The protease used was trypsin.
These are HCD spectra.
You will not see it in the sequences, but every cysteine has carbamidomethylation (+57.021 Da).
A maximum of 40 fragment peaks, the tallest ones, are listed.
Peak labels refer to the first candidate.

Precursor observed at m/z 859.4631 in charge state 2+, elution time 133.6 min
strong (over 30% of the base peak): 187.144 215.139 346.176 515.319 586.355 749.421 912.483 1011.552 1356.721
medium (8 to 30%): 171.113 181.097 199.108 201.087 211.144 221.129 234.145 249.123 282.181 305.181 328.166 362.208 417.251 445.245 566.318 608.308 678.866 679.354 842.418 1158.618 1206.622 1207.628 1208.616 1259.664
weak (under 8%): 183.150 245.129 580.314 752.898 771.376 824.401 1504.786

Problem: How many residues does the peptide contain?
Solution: Residue count: 15.

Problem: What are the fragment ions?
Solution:
ion	m/z
y2 +SK	234.145
y3 +A	305.181
y5 +PL	515.319
y6 +A	586.355
y7 +Y	749.421
y8 +Y	912.483
y9 +V	1011.552
y10 +F	1158.618
y11 +T	1259.664
y12 +P	1356.721
y12^2	678.866
b2 +TL	215.139
b3 +F	362.208
a2	187.144
internal PT-CO	171.113
internal PT-H2O	181.097
internal PL-CO	183.150
internal PT	199.108
internal PL	211.144
internal TF-CO	221.129
internal FP	245.129
internal TF	249.123
internal APL	282.181
internal FPT-H2O	328.166
internal FPT	346.176
internal PTFV	445.245
internal PTFVY	608.308
internal PTFVYY	771.376

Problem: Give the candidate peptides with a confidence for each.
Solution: TLFPTFVYYAPLASK
Estimated probability: 0.99
Runners-up: n/a